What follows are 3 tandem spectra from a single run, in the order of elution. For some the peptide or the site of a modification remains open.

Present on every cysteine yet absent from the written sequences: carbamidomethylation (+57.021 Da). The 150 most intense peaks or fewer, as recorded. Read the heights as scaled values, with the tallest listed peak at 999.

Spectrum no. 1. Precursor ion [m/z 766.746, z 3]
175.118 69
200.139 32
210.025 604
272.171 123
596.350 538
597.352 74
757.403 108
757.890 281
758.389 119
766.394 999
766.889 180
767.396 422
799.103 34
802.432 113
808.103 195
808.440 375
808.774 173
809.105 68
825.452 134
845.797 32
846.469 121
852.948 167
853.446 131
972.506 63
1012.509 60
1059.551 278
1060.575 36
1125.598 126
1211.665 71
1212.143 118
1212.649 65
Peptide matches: {"AKAEQQNIELISFTQPQVPR via the M+1 peak": "90%"}
Monoisotopic mass: 2296.2175 Da
Matched intensity: 32%
Cleavages seen: 9 of 19
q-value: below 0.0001
Ions assigned:
175.118	y1+
272.171	y2+
596.350	y5+
825.452	y7+
972.506	y8+
1059.551	y9+
200.139	b2+
1012.509	b9+
1125.598	b10+
808.440	y7-NH3+
597.352	y5+ iso1

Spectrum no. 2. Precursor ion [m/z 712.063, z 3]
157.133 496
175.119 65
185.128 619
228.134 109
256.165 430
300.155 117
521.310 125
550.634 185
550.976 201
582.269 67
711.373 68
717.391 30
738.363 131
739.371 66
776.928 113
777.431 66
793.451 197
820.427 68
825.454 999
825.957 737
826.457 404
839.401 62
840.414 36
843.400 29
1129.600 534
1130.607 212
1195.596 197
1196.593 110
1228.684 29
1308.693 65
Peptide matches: {"ALAIDPPQVVPMLNKLEER via the M+1 peak": "90%"}
Monoisotopic mass: 2132.1664 Da
Matched intensity: 77%
Cleavages seen: 6 of 18
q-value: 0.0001
Ions assigned:
175.119	y1+
1129.600	y9+
776.928	y13++
825.454	y14++
185.128	b2+
256.165	b3+
157.133	a2+
228.134	internal QV
300.155	internal AID
521.310	internal PPQVV
777.431	y13++ iso1
825.957	y14++ iso1
826.457	y14++ iso2
1130.607	y9+ iso1

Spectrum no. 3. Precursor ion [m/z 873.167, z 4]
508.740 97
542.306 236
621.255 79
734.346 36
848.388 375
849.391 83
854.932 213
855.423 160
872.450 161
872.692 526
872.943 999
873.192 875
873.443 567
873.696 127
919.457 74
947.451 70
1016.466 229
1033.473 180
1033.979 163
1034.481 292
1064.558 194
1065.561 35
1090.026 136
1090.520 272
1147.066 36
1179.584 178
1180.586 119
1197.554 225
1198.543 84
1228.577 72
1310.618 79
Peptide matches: {"RGEYDLNVSYLIDN(-nh3)QSSQAWSGNM(ox)FAQLKR": "15%", "RGEYDLNVSYLIDNQ(-nh3)SSQAWSGNM(ox)FAQLKR": "5%", "RGEYDLNVSYLIDNQSSQ(-nh3)AWSGNM(ox)FAQLKR": "5%", "RGEYDLNVSYLIDNQSSQAWSGN(-nh3)M(ox)FAQLKR": "5%", "other": "70%"}
The site of the modification is ambiguous.
Ions assigned (top candidate):
1090.520	y19++
1147.066	y20++
1228.577	y21++
919.457	y24+++
621.255	b5+
734.346	b6+
848.388	b7+
947.451	b8+
1034.481	b9+
1197.554	b10+
1310.618	b11+
1033.473	b18++
854.932	y15-H2O++
855.423	y15-NH3++
1016.466	b9-H2O+
508.740	b9-H2O++
849.391	b7+ iso1
1033.979	b18++ iso1

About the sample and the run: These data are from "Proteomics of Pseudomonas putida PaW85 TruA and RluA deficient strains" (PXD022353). Sample species: Pseudomonas putida KT2440. Recorded for this sample: strain: PaW85 (KT2440 isogenic); material: whole cells; genotype: truA deletion; medium: M9 glucose + casamino acids; time: mid-log phase. The digest was prepared with trypsin. Acquisition instrument: LTQ Orbitrap XL.